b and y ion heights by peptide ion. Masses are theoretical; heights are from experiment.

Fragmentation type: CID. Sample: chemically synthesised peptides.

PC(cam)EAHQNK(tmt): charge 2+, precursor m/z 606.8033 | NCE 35
m_z 258.091 rel_int 27 id b2
m_z 362.148 rel_int 5 id b6^2+
m_z 376.276 rel_int 42 id y1
m_z 378.222 rel_int 37 id y4^2+
m_z 387.133 rel_int 23 id b3
m_z 413.740 rel_int 5 id y5^2+
m_z 458.170 rel_int 38 id b4
m_z 478.262 rel_int 17 id y6^2+
m_z 490.319 rel_int 100 id y2
m_z 558.277 rel_int 65 id y7^2+
m_z 595.229 rel_int 62 id b5
m_z 618.377 rel_int 87 id y3
m_z 723.288 rel_int 41 id b6
m_z 755.436 rel_int 85 id y4
m_z 826.473 rel_int 57 id y5
m_z 837.331 rel_int 17 id b7
m_z 955.516 rel_int 36 id y6

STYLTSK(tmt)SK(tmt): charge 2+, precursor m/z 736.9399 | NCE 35
m_z 352.150 rel_int 10 id b3
m_z 376.276 rel_int 70 id y1
m_z 454.302 rel_int 35 id y4^2+
m_z 463.308 rel_int 86 id y2
m_z 465.234 rel_int 9 id b4
m_z 504.826 rel_int 86 id y5^2+
m_z 505.790 rel_int 24 id b7^2+
m_z 549.306 rel_int 11 id b8^2+
m_z 561.368 rel_int 100 id y6^2+
m_z 566.282 rel_int 7 id b5
m_z 642.900 rel_int 75 id y7^2+
m_z 653.314 rel_int 17 id b6
m_z 693.424 rel_int 86 id y8^2+
m_z 820.566 rel_int 38 id y3
m_z 907.598 rel_int 81 id y4
m_z 1008.645 rel_int 71 id y5
m_z 1010.572 rel_int 46 id b7
m_z 1097.604 rel_int 37 id b8
m_z 1121.729 rel_int 23 id y6
m_z 1284.793 rel_int 5 id y7

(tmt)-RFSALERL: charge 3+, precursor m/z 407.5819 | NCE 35
m_z 132.102 rel_int 6 id y1
m_z 193.639 rel_int 10 id b1^2+
m_z 209.126 rel_int 1 id y3^2+
m_z 265.668 rel_int 6 id y4^2+
m_z 267.173 rel_int 4 id b2^2+
m_z 288.203 rel_int 29 id y2
m_z 301.187 rel_int 3 id y5^2+
m_z 310.690 rel_int 8 id b3^2+
m_z 344.703 rel_int 7 id y6^2+
m_z 346.208 rel_int 13 id b4^2+
m_z 386.271 rel_int 9 id b1
m_z 402.750 rel_int 3 id b5^2+
m_z 417.246 rel_int 27 id y3
m_z 418.237 rel_int 6 id y7^2+
m_z 467.271 rel_int 100 id b6^2+
m_z 530.330 rel_int 31 id y4
m_z 533.340 rel_int 9 id b2
m_z 545.322 rel_int 3 id b7^2+
m_z 601.367 rel_int 14 id y5
m_z 688.399 rel_int 6 id y6
m_z 691.409 rel_int 2 id b4
m_z 835.467 rel_int 3 id y7

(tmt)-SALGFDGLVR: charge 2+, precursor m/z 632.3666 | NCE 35
m_z 274.187 rel_int 1 id y2
m_z 317.202 rel_int 7 id b1
m_z 388.239 rel_int 12 id b2
m_z 444.293 rel_int 100 id y4
m_z 474.269 rel_int 1 id y9^2+
m_z 501.323 rel_int 12 id b3
m_z 558.345 rel_int 6 id b4
m_z 559.320 rel_int 10 id y5
m_z 705.413 rel_int 4 id b5
m_z 706.388 rel_int 6 id y6
m_z 763.410 rel_int 7 id y7
m_z 820.440 rel_int 54 id b6
m_z 876.494 rel_int 4 id y8
m_z 877.462 rel_int 20 id b7
m_z 947.531 rel_int 4 id y9
m_z 990.546 rel_int 7 id b8
m_z 1089.614 rel_int 4 id b9

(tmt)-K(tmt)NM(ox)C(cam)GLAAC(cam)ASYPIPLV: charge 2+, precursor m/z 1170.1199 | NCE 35
m_z 328.223 rel_int 1 id y3
m_z 538.360 rel_int 4 id y5
m_z 587.428 rel_int 1 id b1
m_z 660.862 rel_int 3 id b8^2+
m_z 701.471 rel_int 3 id b2
m_z 740.877 rel_int 6 id b9^2+
m_z 776.396 rel_int 9 id b10^2+
m_z 788.455 rel_int 7 id y7
m_z 819.912 rel_int 17 id b11^2+
m_z 901.444 rel_int 32 id b12^2+
m_z 949.970 rel_int 12 id b13^2+
m_z 1006.512 rel_int 100 id b14^2+
m_z 1008.537 rel_int 2 id b4
m_z 1055.038 rel_int 2 id b15^2+
m_z 1065.559 rel_int 2 id b5
m_z 1090.560 rel_int 1 id y10
m_z 1111.580 rel_int 22 id b16^2+
m_z 1178.643 rel_int 2 id b6
m_z 1249.680 rel_int 4 id b7
m_z 1320.717 rel_int 5 id b8
m_z 1480.747 rel_int 2 id b9
m_z 1551.785 rel_int 4 id b10
m_z 1638.817 rel_int 4 id b11
m_z 1801.880 rel_int 14 id b12

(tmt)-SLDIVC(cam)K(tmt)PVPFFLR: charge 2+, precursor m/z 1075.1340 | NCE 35
m_z 317.202 rel_int 7 id b1
m_z 430.286 rel_int 7 id b2
m_z 435.271 rel_int 2 id y3
m_z 545.313 rel_int 80 id b3
m_z 616.889 rel_int 3 id y8^2+
m_z 637.881 rel_int 5 id b7^2+
m_z 658.397 rel_int 21 id b4
m_z 679.393 rel_int 39 id y5
m_z 686.407 rel_int 6 id b8^2+
m_z 696.905 rel_int 8 id y9^2+
m_z 735.941 rel_int 16 id b9^2+
m_z 746.439 rel_int 9 id y10^2+
m_z 757.466 rel_int 20 id b5
m_z 778.461 rel_int 3 id y6
m_z 802.981 rel_int 100 id y11^2+
m_z 858.002 rel_int 15 id b11^2+
m_z 860.495 rel_int 14 id y12^2+
m_z 875.514 rel_int 79 id y7
m_z 917.496 rel_int 22 id b6
m_z 931.536 rel_int 21 id b12^2+
m_z 988.078 rel_int 18 id b13^2+
m_z 1232.772 rel_int 21 id y8
m_z 1274.754 rel_int 34 id b7
m_z 1371.807 rel_int 6 id b8
m_z 1392.802 rel_int 24 id y9
m_z 1470.875 rel_int 31 id b9
m_z 1491.871 rel_int 27 id y10
m_z 1604.955 rel_int 39 id y11
m_z 1714.997 rel_int 3 id b11
m_z 1719.982 rel_int 10 id y12
m_z 1833.066 rel_int 3 id y13
m_z 1862.065 rel_int 2 id b12
m_z 1975.149 rel_int 8 id b13

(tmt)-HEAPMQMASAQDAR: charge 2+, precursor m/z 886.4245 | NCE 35
m_z 361.183 rel_int 5 id y3
m_z 367.229 rel_int 38 id b1
m_z 489.242 rel_int 3 id y4
m_z 496.272 rel_int 77 id b2
m_z 527.754 rel_int 6 id b7^2+
m_z 560.279 rel_int 7 id y5
m_z 563.273 rel_int 2 id b8^2+
m_z 567.309 rel_int 73 id b3
m_z 603.274 rel_int 1 id y11^2+
m_z 638.792 rel_int 1 id y12^2+
m_z 642.307 rel_int 2 id b10^2+
m_z 647.311 rel_int 9 id y6
m_z 664.362 rel_int 2 id b4
m_z 703.314 rel_int 2 id y13^2+
m_z 706.337 rel_int 2 id b11^2+
m_z 718.348 rel_int 11 id y7
m_z 795.402 rel_int 11 id b5
m_z 799.369 rel_int 1 id b13^2+
m_z 849.388 rel_int 18 id y8
m_z 923.461 rel_int 13 id b6
m_z 977.447 rel_int 7 id y9
m_z 1054.501 rel_int 9 id b7
m_z 1108.487 rel_int 8 id y10
m_z 1125.538 rel_int 14 id b8
m_z 1205.540 rel_int 100 id y11
m_z 1212.570 rel_int 5 id b9
m_z 1276.577 rel_int 61 id y12
m_z 1283.607 rel_int 5 id b10
m_z 1405.620 rel_int 33 id y13
m_z 1411.666 rel_int 3 id b11
m_z 1526.693 rel_int 55 id b12
m_z 1597.730 rel_int 4 id b13

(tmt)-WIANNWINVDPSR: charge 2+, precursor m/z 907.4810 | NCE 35
m_z 344.175 rel_int 2 id y6^2+
m_z 359.204 rel_int 74 id y3
m_z 416.250 rel_int 15 id b1
m_z 474.231 rel_int 4 id y4
m_z 529.334 rel_int 14 id b2
m_z 550.778 rel_int 1 id y9^2+
m_z 573.299 rel_int 2 id y5
m_z 600.371 rel_int 8 id b3
m_z 643.318 rel_int 2 id y11^2+
m_z 687.342 rel_int 9 id y6
m_z 699.860 rel_int 1 id y12^2+
m_z 714.414 rel_int 6 id b4
m_z 800.426 rel_int 8 id y7
m_z 828.457 rel_int 10 id b5
m_z 986.505 rel_int 7 id y8
m_z 1014.536 rel_int 12 id b6
m_z 1100.548 rel_int 4 id y9
m_z 1127.620 rel_int 16 id b7
m_z 1214.591 rel_int 9 id y10
m_z 1241.663 rel_int 6 id b8
m_z 1285.628 rel_int 16 id y11
m_z 1340.731 rel_int 13 id b9
m_z 1398.712 rel_int 14 id y12
m_z 1455.758 rel_int 100 id b10
m_z 1639.843 rel_int 5 id b12